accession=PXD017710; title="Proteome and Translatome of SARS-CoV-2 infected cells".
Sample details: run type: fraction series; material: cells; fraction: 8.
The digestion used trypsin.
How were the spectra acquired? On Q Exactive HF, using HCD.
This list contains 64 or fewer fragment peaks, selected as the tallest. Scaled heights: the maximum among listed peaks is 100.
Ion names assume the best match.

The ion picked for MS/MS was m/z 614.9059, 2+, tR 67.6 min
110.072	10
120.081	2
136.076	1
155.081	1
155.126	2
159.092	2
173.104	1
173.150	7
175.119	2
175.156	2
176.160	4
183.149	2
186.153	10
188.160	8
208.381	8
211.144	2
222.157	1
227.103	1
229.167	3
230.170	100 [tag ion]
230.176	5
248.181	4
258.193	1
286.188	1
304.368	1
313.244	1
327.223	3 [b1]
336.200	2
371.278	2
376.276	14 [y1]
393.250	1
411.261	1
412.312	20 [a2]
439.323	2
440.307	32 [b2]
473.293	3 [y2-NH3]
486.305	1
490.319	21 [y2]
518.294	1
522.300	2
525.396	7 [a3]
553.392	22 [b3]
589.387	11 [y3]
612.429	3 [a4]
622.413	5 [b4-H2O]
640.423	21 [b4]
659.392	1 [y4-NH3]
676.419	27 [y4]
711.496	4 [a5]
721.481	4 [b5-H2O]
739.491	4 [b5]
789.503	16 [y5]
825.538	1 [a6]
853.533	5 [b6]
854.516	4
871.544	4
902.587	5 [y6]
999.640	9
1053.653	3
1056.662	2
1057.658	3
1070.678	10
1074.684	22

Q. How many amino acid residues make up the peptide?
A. The peptide has 7 residues.

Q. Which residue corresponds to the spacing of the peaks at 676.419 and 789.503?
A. A gap of 113.084 fits leucine or isoleucine (L/I), residue mass 113.084.

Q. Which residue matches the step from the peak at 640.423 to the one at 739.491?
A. The gap is 99.068, which matches valine (V), residue mass 99.068.

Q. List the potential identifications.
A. [TMT6plex]-PLLSVNK[TMT6plex]
Match probability: 99%
Lower-ranked matches: none found